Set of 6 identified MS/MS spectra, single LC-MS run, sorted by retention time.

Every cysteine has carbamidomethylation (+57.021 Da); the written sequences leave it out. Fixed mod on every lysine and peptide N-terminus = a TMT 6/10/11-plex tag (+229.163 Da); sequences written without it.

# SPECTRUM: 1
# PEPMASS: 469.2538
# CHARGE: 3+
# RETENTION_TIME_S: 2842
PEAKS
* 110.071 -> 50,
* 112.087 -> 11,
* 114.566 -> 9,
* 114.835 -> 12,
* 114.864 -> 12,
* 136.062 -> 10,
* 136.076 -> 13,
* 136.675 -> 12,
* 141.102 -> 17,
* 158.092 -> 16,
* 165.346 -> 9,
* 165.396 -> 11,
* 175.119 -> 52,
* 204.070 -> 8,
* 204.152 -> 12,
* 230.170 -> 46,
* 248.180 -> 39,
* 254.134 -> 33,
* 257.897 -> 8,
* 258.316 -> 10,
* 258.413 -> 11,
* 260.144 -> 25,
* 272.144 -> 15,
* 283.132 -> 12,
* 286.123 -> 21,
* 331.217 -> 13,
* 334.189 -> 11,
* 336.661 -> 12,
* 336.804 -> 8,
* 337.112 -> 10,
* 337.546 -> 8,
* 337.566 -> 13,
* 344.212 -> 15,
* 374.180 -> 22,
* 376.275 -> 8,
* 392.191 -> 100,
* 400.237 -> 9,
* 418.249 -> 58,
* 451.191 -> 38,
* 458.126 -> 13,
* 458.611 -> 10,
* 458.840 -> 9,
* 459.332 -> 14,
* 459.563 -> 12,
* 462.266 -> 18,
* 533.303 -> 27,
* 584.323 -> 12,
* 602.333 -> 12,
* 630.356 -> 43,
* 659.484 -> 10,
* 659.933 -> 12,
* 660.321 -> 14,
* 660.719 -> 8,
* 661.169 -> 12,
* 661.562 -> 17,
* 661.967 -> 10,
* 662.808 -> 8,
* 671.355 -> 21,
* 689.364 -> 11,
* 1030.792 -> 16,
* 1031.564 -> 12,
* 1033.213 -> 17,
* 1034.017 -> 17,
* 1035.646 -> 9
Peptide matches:
1) TSPSSSPASLSR: 99%
Annotated peaks:
| m/z | ion |
|---|---|
| 175.119 | y(1)+ |
| 462.266 | y(4)+ |
| 533.303 | y(5)+ |
| 630.356 | y(6)+ |
| 331.217 | b(1)+ |
| 418.249 | b(2)+ |
| 602.333 | b(4)+ |
| 689.364 | b(5)+ |
| 158.092 | y(1)-NH3+ |
| 400.237 | b(2)-H2O+ |
| 584.323 | b(4)-H2O+ |
| 671.355 | b(5)-H2O+ |
| 112.087 | Imm-R-NH3 |
| 230.170 | intact tag |

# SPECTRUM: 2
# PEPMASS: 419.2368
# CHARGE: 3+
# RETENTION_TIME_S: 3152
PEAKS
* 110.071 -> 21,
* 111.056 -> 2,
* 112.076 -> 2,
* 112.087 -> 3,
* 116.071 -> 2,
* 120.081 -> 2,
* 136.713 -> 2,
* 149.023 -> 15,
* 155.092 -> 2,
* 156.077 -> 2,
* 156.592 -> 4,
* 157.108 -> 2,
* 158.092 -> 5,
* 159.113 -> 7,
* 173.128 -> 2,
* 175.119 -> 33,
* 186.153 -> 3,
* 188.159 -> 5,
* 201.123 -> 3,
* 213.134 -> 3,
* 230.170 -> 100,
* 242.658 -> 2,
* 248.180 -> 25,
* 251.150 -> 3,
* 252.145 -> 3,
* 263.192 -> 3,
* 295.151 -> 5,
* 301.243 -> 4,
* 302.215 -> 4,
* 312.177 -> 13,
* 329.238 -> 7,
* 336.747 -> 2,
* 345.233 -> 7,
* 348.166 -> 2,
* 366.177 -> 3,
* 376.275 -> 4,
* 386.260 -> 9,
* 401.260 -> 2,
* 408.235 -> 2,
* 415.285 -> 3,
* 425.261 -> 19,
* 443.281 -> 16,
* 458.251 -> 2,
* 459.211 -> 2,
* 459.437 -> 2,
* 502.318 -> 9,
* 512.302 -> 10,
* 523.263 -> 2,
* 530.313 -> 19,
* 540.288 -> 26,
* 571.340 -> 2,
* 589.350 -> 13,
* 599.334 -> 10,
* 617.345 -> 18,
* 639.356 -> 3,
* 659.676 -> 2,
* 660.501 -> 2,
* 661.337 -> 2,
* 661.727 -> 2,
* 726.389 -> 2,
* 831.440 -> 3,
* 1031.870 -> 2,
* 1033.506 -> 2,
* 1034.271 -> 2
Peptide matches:
1) VGGSSVDLHR: 99%
Annotated peaks:
| m/z | ion |
|---|---|
| 175.119 | y(1)+ |
| 312.177 | y(2)+ |
| 156.592 | y(2)++ |
| 425.261 | y(3)+ |
| 213.134 | y(3)++ |
| 540.288 | y(4)+ |
| 639.356 | y(5)+ |
| 726.389 | y(6)+ |
| 329.238 | b(1)+ |
| 386.260 | b(2)+ |
| 443.281 | b(3)+ |
| 530.313 | b(4)+ |
| 617.345 | b(5)+ |
| 831.440 | b(7)+ |
| 157.108 | y(1)-H2O+ |
| 158.092 | y(1)-NH3+ |
| 295.151 | y(2)-NH3+ |
| 408.235 | y(3)-NH3+ |
| 523.263 | y(4)-NH3+ |
| 512.302 | b(4)-H2O+ |
| 599.334 | b(5)-H2O+ |
| 301.243 | a(1)+ |
| 415.285 | a(3)+ |
| 502.318 | a(4)+ |
| 589.350 | a(5)+ |
| 251.150 | int. LH |
| 366.177 | int. DLH |
| 110.071 | Imm-H |
| 112.087 | Imm-R-NH3 |
| 230.170 | intact tag |

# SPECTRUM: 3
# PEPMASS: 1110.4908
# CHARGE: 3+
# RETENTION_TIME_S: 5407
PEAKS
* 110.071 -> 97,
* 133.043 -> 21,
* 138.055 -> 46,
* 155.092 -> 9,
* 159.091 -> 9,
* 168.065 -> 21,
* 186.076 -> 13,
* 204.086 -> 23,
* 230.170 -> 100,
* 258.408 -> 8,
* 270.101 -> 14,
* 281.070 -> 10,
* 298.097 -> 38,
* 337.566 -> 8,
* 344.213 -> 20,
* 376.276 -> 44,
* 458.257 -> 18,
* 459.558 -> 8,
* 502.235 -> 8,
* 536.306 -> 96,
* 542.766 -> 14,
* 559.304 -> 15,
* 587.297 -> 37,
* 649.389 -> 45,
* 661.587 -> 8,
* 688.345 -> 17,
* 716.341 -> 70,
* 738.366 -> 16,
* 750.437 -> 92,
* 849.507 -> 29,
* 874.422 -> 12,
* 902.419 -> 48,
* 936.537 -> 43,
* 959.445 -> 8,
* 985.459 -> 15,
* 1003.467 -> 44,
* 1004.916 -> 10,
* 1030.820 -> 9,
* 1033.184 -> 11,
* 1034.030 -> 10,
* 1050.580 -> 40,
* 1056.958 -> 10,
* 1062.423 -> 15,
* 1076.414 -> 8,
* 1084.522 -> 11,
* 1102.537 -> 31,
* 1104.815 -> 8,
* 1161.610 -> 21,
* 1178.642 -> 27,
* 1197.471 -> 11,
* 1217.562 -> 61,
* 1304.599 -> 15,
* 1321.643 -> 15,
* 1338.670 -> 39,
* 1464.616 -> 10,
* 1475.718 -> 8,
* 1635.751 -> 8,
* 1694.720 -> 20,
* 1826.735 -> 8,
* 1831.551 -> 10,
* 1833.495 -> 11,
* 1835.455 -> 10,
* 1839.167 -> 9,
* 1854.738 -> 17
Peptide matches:
1) NNEEWTVDSCTECHCQNSVTICK: 99%
Annotated peaks:
| m/z | ion |
|---|---|
| 376.276 | y(1)+ |
| 536.306 | y(2)+ |
| 649.389 | y(3)+ |
| 750.437 | y(4)+ |
| 849.507 | y(5)+ |
| 936.537 | y(6)+ |
| 1050.580 | y(7)+ |
| 1178.642 | y(8)+ |
| 1338.670 | y(9)+ |
| 1475.718 | y(10)+ |
| 738.366 | y(10)++ |
| 1635.751 | y(11)+ |
| 1056.958 | y(15)++ |
| 344.213 | b(1)+ |
| 458.257 | b(2)+ |
| 587.297 | b(3)+ |
| 716.341 | b(4)+ |
| 902.419 | b(5)+ |
| 1003.467 | b(6)+ |
| 1102.537 | b(7)+ |
| 1217.562 | b(8)+ |
| 1304.599 | b(9)+ |
| 1464.616 | b(10)+ |
| 1694.720 | b(12)+ |
| 1854.738 | b(13)+ |
| 1076.414 | b(15)++ |
| 1197.471 | b(17)++ |
| 1161.610 | y(8)-NH3+ |
| 1321.643 | y(9)-NH3+ |
| 985.459 | b(6)-H2O+ |
| 1084.522 | b(7)-H2O+ |
| 559.304 | a(3)+ |
| 688.345 | a(4)+ |
| 874.422 | a(5)+ |
| 1104.815 | precursor-NH3+++ |
| 270.101 | int. CH-CO |
| 298.097 | int. CH |
| 110.071 | Imm-H |
| 133.043 | Imm-C(cam) |
| 159.091 | Imm-W |
| 230.170 | intact tag |

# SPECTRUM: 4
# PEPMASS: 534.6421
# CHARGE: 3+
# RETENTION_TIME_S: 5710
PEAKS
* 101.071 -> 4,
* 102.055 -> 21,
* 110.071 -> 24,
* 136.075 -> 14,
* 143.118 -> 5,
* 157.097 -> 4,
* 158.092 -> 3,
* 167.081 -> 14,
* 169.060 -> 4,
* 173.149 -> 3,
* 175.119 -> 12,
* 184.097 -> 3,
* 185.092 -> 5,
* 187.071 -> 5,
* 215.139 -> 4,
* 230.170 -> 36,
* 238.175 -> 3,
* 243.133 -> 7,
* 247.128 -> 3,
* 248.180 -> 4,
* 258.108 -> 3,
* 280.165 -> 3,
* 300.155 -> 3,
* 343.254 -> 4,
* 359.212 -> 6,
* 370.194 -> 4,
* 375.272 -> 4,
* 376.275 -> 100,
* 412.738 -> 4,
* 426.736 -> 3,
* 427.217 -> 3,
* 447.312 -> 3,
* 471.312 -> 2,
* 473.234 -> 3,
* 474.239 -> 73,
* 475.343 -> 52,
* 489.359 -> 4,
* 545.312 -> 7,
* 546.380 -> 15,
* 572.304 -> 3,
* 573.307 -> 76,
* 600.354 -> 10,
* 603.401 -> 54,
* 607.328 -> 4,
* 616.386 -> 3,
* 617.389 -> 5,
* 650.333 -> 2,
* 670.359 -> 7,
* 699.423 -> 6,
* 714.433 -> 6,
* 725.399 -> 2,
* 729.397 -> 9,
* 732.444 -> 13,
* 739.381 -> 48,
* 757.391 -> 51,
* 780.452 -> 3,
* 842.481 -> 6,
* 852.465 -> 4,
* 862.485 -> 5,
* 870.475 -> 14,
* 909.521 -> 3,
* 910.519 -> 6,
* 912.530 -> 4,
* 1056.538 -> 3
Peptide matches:
1) EDVPSLEGAVK: 99%
Annotated peaks:
| m/z | ion |
|---|---|
| 376.275 | y(1)+ |
| 475.343 | y(2)+ |
| 238.175 | y(2)++ |
| 546.380 | y(3)+ |
| 603.401 | y(4)+ |
| 732.444 | y(5)+ |
| 359.212 | b(1)+ |
| 474.239 | b(2)+ |
| 573.307 | b(3)+ |
| 670.359 | b(4)+ |
| 757.391 | b(5)+ |
| 870.475 | b(6)+ |
| 1056.538 | b(8)+ |
| 714.433 | y(5)-H2O+ |
| 739.381 | b(5)-H2O+ |
| 852.465 | b(6)-H2O+ |
| 545.312 | a(3)+ |
| 729.397 | a(5)+ |
| 842.481 | a(6)+ |
| 157.097 | int. PS-CO |
| 167.081 | int. PS-H2O |
| 169.060 | int. EG-H2O |
| 185.092 | int. PS |
| 187.071 | int. EG |
| 215.139 | int. LE-CO |
| 243.133 | int. LE |
| 258.108 | int. EGA |
| 300.155 | int. LEG |
| 427.217 | int. PSLE |
| 102.055 | Imm-E |
| 230.170 | intact tag |

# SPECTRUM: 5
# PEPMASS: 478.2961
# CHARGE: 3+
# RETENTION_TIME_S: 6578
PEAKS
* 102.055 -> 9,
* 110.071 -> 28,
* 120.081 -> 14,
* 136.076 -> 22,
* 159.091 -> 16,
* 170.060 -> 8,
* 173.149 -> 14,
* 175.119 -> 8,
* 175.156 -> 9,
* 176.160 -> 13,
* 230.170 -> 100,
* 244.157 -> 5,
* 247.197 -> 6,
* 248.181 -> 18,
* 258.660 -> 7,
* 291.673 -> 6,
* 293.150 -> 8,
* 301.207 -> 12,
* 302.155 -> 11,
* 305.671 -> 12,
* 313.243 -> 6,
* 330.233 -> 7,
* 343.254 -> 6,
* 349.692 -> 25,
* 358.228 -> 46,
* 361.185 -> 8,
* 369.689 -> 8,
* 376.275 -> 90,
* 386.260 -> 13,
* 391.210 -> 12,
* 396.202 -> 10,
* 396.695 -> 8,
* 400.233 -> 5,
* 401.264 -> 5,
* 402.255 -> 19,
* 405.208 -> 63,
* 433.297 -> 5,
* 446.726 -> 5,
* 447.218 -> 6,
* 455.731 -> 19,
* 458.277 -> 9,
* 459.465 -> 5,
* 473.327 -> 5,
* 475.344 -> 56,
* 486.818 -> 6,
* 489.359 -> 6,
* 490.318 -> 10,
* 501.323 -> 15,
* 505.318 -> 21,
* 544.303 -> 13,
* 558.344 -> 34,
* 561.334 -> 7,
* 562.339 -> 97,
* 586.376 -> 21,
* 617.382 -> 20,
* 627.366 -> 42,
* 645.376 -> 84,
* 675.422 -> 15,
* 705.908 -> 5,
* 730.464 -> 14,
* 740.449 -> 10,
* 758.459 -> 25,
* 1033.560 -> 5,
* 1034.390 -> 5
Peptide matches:
1) ATVGSLLGEK: 99%
Annotated peaks:
| m/z | ion |
|---|---|
| 376.275 | y(1)+ |
| 505.318 | y(2)+ |
| 562.339 | y(3)+ |
| 675.422 | y(4)+ |
| 301.207 | b(1)+ |
| 402.255 | b(2)+ |
| 501.323 | b(3)+ |
| 558.344 | b(4)+ |
| 645.376 | b(5)+ |
| 758.459 | b(6)+ |
| 244.157 | y(2)-H2O++ |
| 627.366 | b(5)-H2O+ |
| 740.449 | b(6)-H2O+ |
| 473.327 | a(3)+ |
| 617.382 | a(5)+ |
| 730.464 | a(6)+ |
| 102.055 | Imm-E |
| 230.170 | intact tag |

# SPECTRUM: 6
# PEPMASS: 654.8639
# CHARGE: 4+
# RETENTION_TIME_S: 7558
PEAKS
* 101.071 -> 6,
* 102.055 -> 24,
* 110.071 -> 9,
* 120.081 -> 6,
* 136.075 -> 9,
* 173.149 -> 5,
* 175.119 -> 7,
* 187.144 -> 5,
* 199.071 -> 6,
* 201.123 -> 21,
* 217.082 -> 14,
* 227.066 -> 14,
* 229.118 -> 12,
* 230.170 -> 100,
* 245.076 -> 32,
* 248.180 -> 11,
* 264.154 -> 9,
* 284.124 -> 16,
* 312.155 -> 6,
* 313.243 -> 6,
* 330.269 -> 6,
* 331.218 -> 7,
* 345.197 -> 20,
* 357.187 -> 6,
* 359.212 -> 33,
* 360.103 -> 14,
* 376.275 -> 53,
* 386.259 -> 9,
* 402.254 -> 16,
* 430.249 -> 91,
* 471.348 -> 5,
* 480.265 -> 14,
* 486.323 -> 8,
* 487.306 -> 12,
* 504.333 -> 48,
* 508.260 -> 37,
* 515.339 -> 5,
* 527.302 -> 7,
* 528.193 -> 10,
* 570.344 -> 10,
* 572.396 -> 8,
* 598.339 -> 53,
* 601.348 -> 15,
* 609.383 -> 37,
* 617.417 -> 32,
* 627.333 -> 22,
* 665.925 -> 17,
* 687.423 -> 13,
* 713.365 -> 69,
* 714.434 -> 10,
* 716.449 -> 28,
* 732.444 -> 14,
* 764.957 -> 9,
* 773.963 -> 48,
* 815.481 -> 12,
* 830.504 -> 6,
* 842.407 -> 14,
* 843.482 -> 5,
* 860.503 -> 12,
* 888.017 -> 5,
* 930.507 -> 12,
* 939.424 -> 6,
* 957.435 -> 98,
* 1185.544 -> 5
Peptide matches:
1) EAPADEDIDTLKQDLQK: 99%
Annotated peaks:
| m/z | ion |
|---|---|
| 376.275 | y(1)+ |
| 504.333 | y(2)+ |
| 617.417 | y(3)+ |
| 732.444 | y(4)+ |
| 860.503 | y(5)+ |
| 609.383 | y(6)++ |
| 665.925 | y(7)++ |
| 716.449 | y(8)++ |
| 773.963 | y(9)++ |
| 830.504 | y(10)++ |
| 888.017 | y(11)++ |
| 359.212 | b(1)+ |
| 430.249 | b(2)+ |
| 527.302 | b(3)+ |
| 598.339 | b(4)+ |
| 713.365 | b(5)+ |
| 842.407 | b(6)+ |
| 957.435 | b(7)+ |
| 1185.544 | b(9)+ |
| 486.323 | y(2)-H2O+ |
| 487.306 | y(2)-NH3+ |
| 714.434 | y(4)-H2O+ |
| 843.482 | y(5)-NH3+ |
| 764.957 | y(9)-H2O++ |
| 939.424 | b(7)-H2O+ |
| 331.218 | a(1)+ |
| 402.254 | a(2)+ |
| 570.344 | a(4)+ |
| 199.071 | int. DT-H2O |
| 201.123 | int. DI-CO |
| 217.082 | int. DT |
| 227.066 | int. DE-H2O |
| 229.118 | int. DI |
| 245.076 | int. DE |
| 284.124 | int. PAD |
| 360.103 | int. DED |
| 471.348 | int. LK |
| 528.193 | int. PADED |
| 572.396 | int. TLK |
| 601.348 | int. KQD |
| 687.423 | int. DTLK |
| 101.071 | Imm-Q |
| 102.055 | Imm-E |
| 230.170 | intact tag |

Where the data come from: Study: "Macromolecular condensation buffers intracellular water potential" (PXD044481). Sample from Mus musculus. Sample conditions: material: primary lung fibroblasts; tmt channels: control, hypoosmotic, hyperosmotic, low temperature, high temperature (duplicates) mixed in one run. Enzyme: trypsin. MS instrument: Q Exactive | fragmentation: HCD.